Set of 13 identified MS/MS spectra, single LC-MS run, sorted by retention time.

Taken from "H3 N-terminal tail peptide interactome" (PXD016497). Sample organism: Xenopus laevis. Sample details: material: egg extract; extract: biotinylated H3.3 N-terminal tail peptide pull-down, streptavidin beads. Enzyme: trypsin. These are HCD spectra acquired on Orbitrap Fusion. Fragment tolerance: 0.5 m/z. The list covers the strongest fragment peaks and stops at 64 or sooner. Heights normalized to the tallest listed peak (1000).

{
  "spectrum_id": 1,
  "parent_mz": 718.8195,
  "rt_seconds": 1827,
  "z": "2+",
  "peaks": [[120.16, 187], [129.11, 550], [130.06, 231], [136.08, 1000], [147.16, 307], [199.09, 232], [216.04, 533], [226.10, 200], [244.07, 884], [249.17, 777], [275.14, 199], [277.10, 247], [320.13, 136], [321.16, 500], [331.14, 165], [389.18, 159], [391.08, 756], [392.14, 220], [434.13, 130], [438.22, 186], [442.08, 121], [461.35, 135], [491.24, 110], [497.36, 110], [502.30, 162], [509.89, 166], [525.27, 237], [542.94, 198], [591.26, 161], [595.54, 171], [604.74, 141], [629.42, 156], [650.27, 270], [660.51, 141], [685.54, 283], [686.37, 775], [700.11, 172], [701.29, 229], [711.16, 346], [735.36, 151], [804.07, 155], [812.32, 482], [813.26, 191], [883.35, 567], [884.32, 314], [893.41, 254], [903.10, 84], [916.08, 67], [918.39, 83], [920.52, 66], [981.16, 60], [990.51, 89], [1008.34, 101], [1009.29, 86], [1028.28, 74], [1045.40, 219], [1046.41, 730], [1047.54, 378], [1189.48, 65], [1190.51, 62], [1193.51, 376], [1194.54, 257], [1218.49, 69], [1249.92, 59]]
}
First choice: NEFYATGESYAGK, 0.99
Chemical formula: C64H89N15O23
Matched intensity: 54%
Fragment matches: y1+ +K 147.16 | y3+ +AG 275.14 | y4+ +Y 438.22 | y5+ +S 525.27 | y7+ +GE 711.16 | y8+ +T 812.32 | y9+ +A 883.35 | y9++ 442.08 | y10+ +Y 1046.41 | y11+ +F 1193.51 | b2+ +NE 244.07 | b3+ +F 391.08 | y1-H2O+ 129.11 | y10-H2O+ 1028.28 | b2-H2O+ 226.10 | a2+ 216.04 | imm F 120.16 | imm Y 136.08 | b3+ M+1 392.14 | y8+ M+1 813.26 | y9+ M+1 884.32 | y10+ M+1 1047.54 | y11+ M+1 1194.54

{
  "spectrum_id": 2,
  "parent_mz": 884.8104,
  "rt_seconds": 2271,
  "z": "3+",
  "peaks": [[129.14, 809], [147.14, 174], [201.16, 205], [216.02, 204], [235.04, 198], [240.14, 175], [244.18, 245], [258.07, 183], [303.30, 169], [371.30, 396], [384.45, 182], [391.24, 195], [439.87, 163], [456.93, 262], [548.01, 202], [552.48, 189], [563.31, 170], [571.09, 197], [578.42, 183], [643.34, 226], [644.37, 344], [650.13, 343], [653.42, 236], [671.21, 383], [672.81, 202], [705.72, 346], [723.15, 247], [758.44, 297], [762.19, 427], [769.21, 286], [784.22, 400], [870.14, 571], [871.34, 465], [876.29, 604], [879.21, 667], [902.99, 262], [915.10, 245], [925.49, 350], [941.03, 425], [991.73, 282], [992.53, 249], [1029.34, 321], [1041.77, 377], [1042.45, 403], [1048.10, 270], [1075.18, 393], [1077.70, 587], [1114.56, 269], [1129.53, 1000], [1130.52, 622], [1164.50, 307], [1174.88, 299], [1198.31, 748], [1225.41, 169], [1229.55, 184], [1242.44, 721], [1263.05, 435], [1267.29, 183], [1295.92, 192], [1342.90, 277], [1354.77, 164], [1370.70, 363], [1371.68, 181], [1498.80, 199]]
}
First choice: KELQATNQQLQQLGNSINQVNRK, 0.99
Chemical formula: C110H190N38O38
Matched intensity: 45%
Fragment matches: y1+ +K 147.14 | y2+ +R 303.30 | y5+ +QVN 644.37 | y6+ +N 758.44 | y10+ 1129.53 | y11+ +L 1242.44 | y12+ +Q 1370.70 | y13+ +Q 1498.80 | y15++ +QL 870.14 | y17++ +NQ 991.73 | y18++ +T 1042.45 | y19++ +A 1077.70 | y21++ +LQ 1198.31 | y22++ +E 1263.05 | b2+ +KE 258.07 | b3+ +L 371.30 | b6+ +QAT 671.21 | b12++ 705.72 | b13++ +L 762.19 | b2-H2O+ 240.14 | b6-H2O+ 653.42 | a6+ 643.34 | y10+ M+1 1130.52 | y12+ M+1 1371.68

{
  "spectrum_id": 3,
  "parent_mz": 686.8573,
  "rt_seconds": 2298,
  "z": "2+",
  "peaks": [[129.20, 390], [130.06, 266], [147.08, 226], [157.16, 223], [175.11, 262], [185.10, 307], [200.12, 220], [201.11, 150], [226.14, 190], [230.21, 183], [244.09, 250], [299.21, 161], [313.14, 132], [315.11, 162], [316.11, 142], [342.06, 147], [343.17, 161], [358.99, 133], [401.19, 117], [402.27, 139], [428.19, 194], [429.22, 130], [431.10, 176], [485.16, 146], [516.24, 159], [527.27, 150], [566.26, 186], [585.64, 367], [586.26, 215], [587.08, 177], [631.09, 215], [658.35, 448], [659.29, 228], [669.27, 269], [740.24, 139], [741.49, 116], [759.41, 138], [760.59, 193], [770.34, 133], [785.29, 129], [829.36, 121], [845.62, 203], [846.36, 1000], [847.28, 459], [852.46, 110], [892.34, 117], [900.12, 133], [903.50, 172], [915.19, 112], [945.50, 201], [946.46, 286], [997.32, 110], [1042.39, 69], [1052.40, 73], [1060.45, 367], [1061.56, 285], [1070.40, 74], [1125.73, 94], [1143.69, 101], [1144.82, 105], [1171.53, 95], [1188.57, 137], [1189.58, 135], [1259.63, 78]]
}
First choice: LAQDVSQDDIIR, 0.99
Chemical formula: C57H97N17O22
Matched intensity: 36%
Fragment matches: y1+ +R 175.11 | y3+ +II 401.19 | y4+ +D 516.24 | y6+ +QD 759.41 | y7+ +S 846.36 | y8+ +V 945.50 | y9+ +D 1060.45 | y10+ +Q 1188.57 | y11+ +A 1259.63 | b2+ +LA 185.10 | b3+ +Q 313.14 | b4+ +D 428.19 | b5+ +V 527.27 | y9-H2O+ 1042.39 | y10-NH3+ 1171.53 | a2+ 157.16 | y7-NH3+ or a8+ 829.36 | y7+ M+1 847.28 | y9+ M+1 1061.56

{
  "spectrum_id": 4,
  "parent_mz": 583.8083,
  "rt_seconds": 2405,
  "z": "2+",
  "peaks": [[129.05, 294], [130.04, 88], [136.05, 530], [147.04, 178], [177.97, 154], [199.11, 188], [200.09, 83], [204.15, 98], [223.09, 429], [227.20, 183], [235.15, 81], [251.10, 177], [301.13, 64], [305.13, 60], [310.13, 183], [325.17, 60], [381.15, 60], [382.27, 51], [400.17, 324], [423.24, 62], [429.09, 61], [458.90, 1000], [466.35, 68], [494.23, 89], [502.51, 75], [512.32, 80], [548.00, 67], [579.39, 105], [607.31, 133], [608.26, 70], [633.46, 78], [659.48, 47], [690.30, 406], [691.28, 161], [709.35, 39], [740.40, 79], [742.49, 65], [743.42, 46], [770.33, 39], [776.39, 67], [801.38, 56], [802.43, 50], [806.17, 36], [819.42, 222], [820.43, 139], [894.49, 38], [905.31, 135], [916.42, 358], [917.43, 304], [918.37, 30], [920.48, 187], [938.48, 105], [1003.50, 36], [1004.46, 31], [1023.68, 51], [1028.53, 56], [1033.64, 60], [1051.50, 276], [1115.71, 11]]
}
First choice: YSPEGPLIYK, 0.99
Chemical formula: C56H83N11O16
Matched intensity: 45%
Fragment matches: y1+ +K 147.04 | y2+ +Y 310.13 | y3+ +I 423.24 | y5+ +PL 633.46 | y6+ +G 690.30 | y7+ +E 819.42 | y8+ +P 916.42 | y8++ 458.90 | y9+ +S 1003.50 | b2+ +YS 251.10 | y1-H2O+ 129.05 | y7-H2O+ 801.38 | a2+ 223.09 | y6+ M+1 691.28 | y7+ M+1 820.43

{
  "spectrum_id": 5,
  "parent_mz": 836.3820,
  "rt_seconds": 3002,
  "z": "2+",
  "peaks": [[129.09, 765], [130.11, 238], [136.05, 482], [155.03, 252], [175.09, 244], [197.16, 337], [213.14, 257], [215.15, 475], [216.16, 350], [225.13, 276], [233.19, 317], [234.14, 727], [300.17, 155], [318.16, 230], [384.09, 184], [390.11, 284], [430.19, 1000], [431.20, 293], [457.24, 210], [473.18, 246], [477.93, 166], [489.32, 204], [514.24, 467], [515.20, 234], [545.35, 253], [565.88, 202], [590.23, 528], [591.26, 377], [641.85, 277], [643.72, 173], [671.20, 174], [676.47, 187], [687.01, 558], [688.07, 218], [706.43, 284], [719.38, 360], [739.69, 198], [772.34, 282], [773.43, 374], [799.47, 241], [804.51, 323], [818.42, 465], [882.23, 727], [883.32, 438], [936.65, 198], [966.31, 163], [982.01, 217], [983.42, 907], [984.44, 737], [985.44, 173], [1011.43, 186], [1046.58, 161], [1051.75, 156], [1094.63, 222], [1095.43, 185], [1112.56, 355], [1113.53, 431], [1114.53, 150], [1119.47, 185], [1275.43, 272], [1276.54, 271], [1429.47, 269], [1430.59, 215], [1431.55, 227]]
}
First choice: ELGPYETYEGCPVSK, 0.99
Chemical formula: C74H110N16O26S
Matched intensity: 48%
Fragment matches: y2+ +SK 234.14 | y4+ +PV 430.19 | y6+ +GC 590.23 | y7+ +E 719.38 | y8+ +Y 882.23 | y9+ +T 983.42 | y10+ +E 1112.56 | y11+ +Y 1275.43 | y12++ +P 687.01 | y13+ +G 1429.47 | b3+ +ELG 300.17 | y1-H2O+ 129.09 | y9-NH3+ 966.31 | y13-H2O++ 706.43 | b2-H2O+ 225.13 | b6-H2O+ 671.20 | b7-H2O+ 772.34 | a2+ 215.15 | imm Y 136.05 | y4+ M+1 431.20 | y8+ M+1 883.32 | y11+ M+1 1276.54 | y13+ M+1 1430.59

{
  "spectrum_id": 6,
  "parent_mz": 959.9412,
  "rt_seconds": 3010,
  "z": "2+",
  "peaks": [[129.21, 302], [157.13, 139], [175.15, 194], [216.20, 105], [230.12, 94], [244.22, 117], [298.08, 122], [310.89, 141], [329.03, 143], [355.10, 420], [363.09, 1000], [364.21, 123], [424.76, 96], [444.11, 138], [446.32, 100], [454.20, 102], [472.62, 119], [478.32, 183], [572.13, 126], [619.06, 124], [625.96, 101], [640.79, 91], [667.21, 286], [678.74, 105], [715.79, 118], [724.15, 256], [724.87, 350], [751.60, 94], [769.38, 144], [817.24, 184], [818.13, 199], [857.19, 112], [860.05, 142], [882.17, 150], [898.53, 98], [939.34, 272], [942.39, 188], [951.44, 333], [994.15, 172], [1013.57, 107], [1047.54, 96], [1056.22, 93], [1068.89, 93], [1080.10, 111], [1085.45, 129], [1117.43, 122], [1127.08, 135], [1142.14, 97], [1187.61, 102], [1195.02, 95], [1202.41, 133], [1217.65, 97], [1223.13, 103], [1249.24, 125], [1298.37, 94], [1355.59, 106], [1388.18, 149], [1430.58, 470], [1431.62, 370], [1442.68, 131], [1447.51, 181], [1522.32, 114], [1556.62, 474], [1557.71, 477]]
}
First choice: GVESVPNYFYREDGMR, 0.90
Chemical formula: C84H123N23O27S
Matched intensity: 44%
Fragment matches: y1+ +R 175.15 | y3+ +GM 363.09 | y4+ +D 478.32 | y9++ 619.06 | y11+ +PN 1447.51 | y13++ +SV 817.24 | y14++ +E 882.17 | b2+ +GV 157.13 | b13+ 1556.62 | y11-NH3+ 1430.58 | b4-H2O+ 355.10 | b5-H2O+ 454.20 | a2+ 129.21 | a5+ 444.11 | y3+ M+1 364.21 | y11-NH3+ M+1 1431.62 | b13+ M+1 1557.71

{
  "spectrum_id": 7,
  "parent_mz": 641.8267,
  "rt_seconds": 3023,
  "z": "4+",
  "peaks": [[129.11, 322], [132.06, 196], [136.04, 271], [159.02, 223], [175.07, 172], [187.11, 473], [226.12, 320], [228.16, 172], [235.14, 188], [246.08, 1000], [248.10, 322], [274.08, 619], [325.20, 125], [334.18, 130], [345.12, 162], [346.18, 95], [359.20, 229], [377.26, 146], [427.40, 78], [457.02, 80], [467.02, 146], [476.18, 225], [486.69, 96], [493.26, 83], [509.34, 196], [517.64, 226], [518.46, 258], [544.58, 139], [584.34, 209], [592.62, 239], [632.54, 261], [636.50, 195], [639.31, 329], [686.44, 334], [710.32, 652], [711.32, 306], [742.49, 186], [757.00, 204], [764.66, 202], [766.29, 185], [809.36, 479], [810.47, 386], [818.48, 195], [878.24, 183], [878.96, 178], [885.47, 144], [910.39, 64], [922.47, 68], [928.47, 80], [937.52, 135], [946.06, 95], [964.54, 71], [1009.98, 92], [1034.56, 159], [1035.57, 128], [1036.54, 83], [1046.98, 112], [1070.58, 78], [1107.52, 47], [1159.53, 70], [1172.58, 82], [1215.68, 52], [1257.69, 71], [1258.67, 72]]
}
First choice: SWASLFHNSKPSSTPQVAYVETK, 0.99
Chemical formula: C116H174N30O36
Matched intensity: 50%
Fragment matches: y2+ +TK 248.10 | y3+ +E 377.26 | y4+ +V 476.18 | y5+ +Y 639.31 | y6+ +A 710.32 | y7+ +V 809.36 | y8+ +Q 937.52 | y9+ +P 1034.56 | y21+++ 764.66 | b2+ +SW 274.08 | b3+ +A 345.12 | b14++ 766.29 | b16++ +PQ 878.24 | b21++ 1159.53 | y1-H2O+ 129.11 | y3-H2O+ 359.20 | b14-H2O++ 757.00 | a2+ 246.08 | imm Y 136.04 | imm W 159.02 | y6+ M+1 711.32 | y9+ M+1 1035.57

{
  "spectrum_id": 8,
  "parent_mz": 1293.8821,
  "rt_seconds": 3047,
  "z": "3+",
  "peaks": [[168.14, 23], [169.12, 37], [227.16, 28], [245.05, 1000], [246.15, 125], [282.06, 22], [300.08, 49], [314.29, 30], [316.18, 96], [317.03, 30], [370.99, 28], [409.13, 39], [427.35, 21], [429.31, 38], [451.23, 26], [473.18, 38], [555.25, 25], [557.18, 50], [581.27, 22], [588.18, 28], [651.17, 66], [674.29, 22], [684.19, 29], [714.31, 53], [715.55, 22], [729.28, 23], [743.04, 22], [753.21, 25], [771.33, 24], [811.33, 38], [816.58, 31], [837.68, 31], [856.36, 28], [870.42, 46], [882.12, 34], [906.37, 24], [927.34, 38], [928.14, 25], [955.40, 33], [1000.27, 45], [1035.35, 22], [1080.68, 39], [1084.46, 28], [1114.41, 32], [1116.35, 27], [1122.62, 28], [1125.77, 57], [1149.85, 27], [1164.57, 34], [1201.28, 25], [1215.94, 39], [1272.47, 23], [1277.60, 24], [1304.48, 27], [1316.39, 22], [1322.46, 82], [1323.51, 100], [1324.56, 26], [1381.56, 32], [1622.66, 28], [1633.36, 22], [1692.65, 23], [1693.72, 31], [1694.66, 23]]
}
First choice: AEPSEHPASEEGTPSDAPTDDGAPVETSEAGVEDTTAPE, 0.90
Chemical formula: C158H239N41O73
Matched intensity: 45%
Fragment matches: y2+ +PE 245.05 | y3+ +A 316.18 | b6+ 651.17 | b9+ +PAS 906.37 | b10+ +E 1035.35 | b13+ +EGT 1322.46 | b16++ +PSD 811.33 | b17+ +A 1692.65 | b28++ 1381.56 | b13-H2O+ 1304.48 | b17+ M+1 1693.72

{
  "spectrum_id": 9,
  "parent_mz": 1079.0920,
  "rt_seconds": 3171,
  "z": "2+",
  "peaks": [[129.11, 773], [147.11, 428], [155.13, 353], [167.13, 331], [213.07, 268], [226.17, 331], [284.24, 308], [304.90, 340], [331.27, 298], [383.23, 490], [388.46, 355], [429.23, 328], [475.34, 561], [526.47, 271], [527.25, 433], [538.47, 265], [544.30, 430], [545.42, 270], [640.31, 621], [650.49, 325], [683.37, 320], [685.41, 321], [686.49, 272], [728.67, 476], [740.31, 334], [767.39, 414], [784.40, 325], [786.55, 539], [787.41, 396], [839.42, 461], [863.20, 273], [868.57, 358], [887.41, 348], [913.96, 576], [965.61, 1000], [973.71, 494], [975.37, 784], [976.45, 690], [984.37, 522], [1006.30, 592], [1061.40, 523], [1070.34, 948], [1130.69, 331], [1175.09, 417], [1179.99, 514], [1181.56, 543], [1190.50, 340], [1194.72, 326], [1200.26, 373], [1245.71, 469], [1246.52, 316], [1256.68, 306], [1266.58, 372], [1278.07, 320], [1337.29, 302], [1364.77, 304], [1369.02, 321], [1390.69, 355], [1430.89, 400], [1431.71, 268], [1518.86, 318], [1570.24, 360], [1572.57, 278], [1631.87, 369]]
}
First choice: KVIGELSGKDLDDVVNSGLAK, 0.99
Chemical formula: C93H161N25O33
Matched intensity: 30%
Fragment matches: y1+ +K 147.11 | y3+ +LA 331.27 | y4+ +G 388.46 | y5+ +S 475.34 | y11+ 1130.69 | y12+ +D 1245.71 | y14+ +GK 1430.89 | y19++ 965.61 | b5+ 527.25 | b6+ +L 640.31 | b8+ +SG 784.40 | y1-H2O+ 129.11 | b8-NH3+ 767.39 | parent-H2O++ 1070.34 | y12+ M+1 1246.52 | y14+ M+1 1431.71

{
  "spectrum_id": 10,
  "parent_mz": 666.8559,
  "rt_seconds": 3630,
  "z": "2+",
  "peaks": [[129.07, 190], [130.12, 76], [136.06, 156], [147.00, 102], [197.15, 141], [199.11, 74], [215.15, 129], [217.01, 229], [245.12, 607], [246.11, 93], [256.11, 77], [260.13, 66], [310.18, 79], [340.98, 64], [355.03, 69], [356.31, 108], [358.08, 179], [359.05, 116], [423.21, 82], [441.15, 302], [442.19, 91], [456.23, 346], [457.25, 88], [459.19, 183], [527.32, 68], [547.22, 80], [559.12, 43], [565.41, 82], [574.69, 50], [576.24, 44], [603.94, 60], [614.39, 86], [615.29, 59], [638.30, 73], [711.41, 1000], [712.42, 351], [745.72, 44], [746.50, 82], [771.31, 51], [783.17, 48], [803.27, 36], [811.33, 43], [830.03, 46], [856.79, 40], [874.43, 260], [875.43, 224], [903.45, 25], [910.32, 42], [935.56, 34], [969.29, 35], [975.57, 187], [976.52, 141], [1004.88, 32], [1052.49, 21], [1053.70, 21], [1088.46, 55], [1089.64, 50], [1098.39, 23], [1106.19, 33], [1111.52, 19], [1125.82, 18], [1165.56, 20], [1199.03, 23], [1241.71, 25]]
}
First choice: DELTYPSAPVLK, 0.99
Chemical formula: C61H97N13O20
Matched intensity: 66%
Fragment matches: y1+ +K 147.00 | y2+ +L 260.13 | y4+ +PV 456.23 | y5+ +A 527.32 | y6+ +S 614.39 | y7+ +P 711.41 | y7++ 356.31 | y8+ +Y 874.43 | y9+ +T 975.57 | y10+ +L 1088.46 | b2+ +DE 245.12 | b3+ +L 358.08 | b4+ +T 459.19 | y1-H2O+ 129.07 | b4-H2O+ 441.15 | a2+ 217.01 | imm Y 136.06 | b4-H2O+ M+1 442.19 | y4+ M+1 457.25 | y7+ M+1 712.42 | y9+ M+1 976.52

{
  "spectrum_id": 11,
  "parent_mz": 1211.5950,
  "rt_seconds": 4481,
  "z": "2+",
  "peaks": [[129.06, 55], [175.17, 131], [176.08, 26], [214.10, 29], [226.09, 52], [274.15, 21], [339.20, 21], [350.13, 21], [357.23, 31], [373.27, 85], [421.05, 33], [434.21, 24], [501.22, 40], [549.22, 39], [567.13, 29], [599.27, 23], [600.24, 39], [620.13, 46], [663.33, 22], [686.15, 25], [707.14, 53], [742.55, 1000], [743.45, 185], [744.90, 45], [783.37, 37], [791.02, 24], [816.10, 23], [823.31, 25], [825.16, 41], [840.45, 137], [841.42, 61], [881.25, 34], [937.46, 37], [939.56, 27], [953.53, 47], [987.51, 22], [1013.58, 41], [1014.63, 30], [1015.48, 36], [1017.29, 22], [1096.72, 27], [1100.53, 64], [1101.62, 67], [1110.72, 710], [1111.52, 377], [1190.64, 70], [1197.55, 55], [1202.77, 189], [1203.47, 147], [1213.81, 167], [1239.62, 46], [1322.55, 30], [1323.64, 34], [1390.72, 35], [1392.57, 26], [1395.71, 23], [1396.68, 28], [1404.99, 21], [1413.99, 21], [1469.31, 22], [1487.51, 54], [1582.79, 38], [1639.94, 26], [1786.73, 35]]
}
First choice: SDFAQACTDAGVRFIGPSPEVVR, 0.99
Chemical formula: C105H164N30O34S
Matched intensity: 59%
Fragment matches: y1+ +R 175.17 | y2+ +V 274.15 | y3+ +V 373.27 | y5+ +PE 599.27 | y7+ +PS 783.37 | y8+ +G 840.45 | y9+ +I 953.53 | y10+ +F 1100.53 | y13++ +GVR 707.14 | y14++ +A 742.55 | y18++ 937.46 | y21++ +FAQ 1110.72 | b3+ +SDF 350.13 | b4+ +A 421.05 | b5+ +Q 549.22 | b13+ 1322.55 | b15+ +FI 1582.79 | y11-NH3+ 1239.62 | y13-NH3+ 1395.71 | parent-H2O++ 1202.77 | parent-NH3++ 1203.47 | y8+ M+1 841.42

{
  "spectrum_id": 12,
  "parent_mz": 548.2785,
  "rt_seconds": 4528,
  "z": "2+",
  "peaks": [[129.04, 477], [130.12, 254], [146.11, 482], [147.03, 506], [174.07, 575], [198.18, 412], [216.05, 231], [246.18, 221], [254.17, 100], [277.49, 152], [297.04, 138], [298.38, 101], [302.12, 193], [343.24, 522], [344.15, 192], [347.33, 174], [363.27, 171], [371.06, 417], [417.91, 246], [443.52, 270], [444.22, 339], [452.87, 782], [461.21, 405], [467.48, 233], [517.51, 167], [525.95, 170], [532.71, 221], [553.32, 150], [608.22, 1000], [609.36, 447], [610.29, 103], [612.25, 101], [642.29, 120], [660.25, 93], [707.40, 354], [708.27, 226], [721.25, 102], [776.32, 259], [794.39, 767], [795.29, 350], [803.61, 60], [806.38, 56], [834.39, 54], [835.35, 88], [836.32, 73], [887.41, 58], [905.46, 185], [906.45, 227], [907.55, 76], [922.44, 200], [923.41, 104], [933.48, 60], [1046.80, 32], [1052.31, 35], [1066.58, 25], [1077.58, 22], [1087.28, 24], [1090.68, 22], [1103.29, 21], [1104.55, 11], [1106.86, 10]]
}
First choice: [Acetyl]-MQSVFNTVK, 0.99
Chemical formula: C48H78N12O15S
Matched intensity: 55%
Fragment matches: y1+ +K 147.03 | y2+ +V 246.18 | y3+ +T 347.33 | y4+ +N 461.21 | y5+ +F 608.22 | y6+ +V 707.40 | y7+ +S 794.39 | y8+ +Q 922.44 | b1+ +[Acetyl]-M 174.07 | b2+ +Q 302.12 | y1-H2O+ 129.04 | y4-NH3+ 444.22 | y7-H2O+ 776.32 | y8-NH3+ 905.46 | b3-H2O+ 371.06 | a1+ 146.11 | a6+ 721.25 | y5+ M+1 609.36 | y7+ M+1 795.29 | y8+ M+1 923.41

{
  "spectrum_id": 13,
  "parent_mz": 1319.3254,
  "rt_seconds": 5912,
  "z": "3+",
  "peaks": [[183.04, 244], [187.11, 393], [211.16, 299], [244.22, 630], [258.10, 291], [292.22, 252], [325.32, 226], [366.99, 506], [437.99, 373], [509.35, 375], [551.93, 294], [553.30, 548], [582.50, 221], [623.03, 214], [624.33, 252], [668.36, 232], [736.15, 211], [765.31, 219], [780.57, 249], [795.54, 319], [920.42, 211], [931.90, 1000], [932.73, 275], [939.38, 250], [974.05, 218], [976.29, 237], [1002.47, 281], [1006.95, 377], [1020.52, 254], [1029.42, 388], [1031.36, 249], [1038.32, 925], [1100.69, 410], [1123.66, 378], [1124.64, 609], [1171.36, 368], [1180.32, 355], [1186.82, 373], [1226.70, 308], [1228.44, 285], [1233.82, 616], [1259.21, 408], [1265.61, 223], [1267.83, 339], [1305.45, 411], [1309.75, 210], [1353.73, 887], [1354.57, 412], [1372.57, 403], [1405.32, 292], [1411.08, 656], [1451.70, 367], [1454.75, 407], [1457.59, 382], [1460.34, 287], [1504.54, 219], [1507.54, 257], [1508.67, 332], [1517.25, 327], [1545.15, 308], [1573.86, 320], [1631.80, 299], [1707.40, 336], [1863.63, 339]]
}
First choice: SVAPLNLDNLVIGQYIGNPDGQGEAQEGYLDDRTVPK, 0.90
Chemical formula: C172H271N47O60
Matched intensity: 24%
Fragment matches: y2+ +PK 244.22 | y19++ 1038.32 | y21++ +GN 1123.66 | y22++ +I 1180.32 | y26++ 1411.08 | y27++ +V 1460.34 | y27+++ 974.05 | y28++ +L 1517.25 | y29++ +N 1573.86 | b2+ +SV 187.11 | b3+ +A 258.10 | b29++ 1507.54 | y3-H2O+ 325.32 | b10-NH3+ 1020.52